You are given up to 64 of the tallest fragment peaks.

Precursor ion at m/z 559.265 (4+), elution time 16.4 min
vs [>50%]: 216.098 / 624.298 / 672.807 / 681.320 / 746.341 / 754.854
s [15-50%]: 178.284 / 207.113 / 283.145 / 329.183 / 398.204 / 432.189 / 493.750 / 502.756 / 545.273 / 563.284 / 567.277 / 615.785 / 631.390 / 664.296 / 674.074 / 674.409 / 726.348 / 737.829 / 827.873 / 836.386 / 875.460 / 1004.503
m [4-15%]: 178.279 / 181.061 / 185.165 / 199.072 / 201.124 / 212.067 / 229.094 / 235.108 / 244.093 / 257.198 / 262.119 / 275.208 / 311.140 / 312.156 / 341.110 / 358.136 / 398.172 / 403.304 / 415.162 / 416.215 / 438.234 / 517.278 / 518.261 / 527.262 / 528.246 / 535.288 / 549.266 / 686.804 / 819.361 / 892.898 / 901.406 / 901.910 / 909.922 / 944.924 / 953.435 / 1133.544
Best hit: SQISFYFNNEEEDNNKKK (confidence 99%)
Modified residues: none; Chemical formula: C97H144N26O35; Theoretical neutral mass: 2233.0287 Da; Intensity explained: 80%; Cleavages seen: 13 of 17; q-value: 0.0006; Precursor neutral mass: 2233.031 Da; Order taken from the database: S1-Q2, E12-D13
Fragment assignments: 681.320 -> y11^2+, 216.098 -> b2, 754.854 -> y12^2+, 672.807 -> y11-NH3^2+, 746.341 -> y12-NH3^2+, 624.298 -> y10^2+, 545.273 -> b5-H2O, 502.756 -> y8^2+, 836.386 -> y13^2+, 726.348 -> b6, 567.277 -> y9^2+, 827.873 -> y13-NH3^2+, 283.145 -> FY-CO internal, 329.183 -> b3, 615.785 -> y10-NH3^2+, 631.390 -> y5, 1004.503 -> y8, 398.204 -> b4-H2O, 207.113 -> SF-CO internal, 493.750 -> y8-H2O^2+, 875.460 -> y7, 563.284 -> b5, 953.435 -> y15^2+, 416.215 -> b4, 262.119 -> FN internal, 275.208 -> y2, 235.108 -> SF internal, 229.094 -> NN internal, 438.234 -> y7^2+, 398.172 -> SFY internal, 201.124 -> IS internal, 1133.544 -> y9, 199.072 -> b2-NH3, 901.910 -> y14-NH3^2+ isotope, 944.924 -> y15-NH3^2+, 312.156 -> b3-NH3, 909.922 -> y14^2+, 311.140 -> FY internal, 535.288 -> a5, 257.198 -> y2-H2O, 403.304 -> y3, 244.093 -> NE internal, 901.406 -> y14-NH3^2+, 358.136 -> NNE internal

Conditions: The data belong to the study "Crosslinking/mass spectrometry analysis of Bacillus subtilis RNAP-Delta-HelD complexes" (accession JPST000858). The sample: organism: Bacillus subtilis; material: purified RNA polymerase complex; genotype: RNAP from helD and rpoE (delta) deletion strain; treatment: HelD added; extract: SEC-enriched crosslinked peptides; fraction: SEC fraction 5. enzyme=trypsin. Mass spectrometer: Orbitrap Fusion Lumos.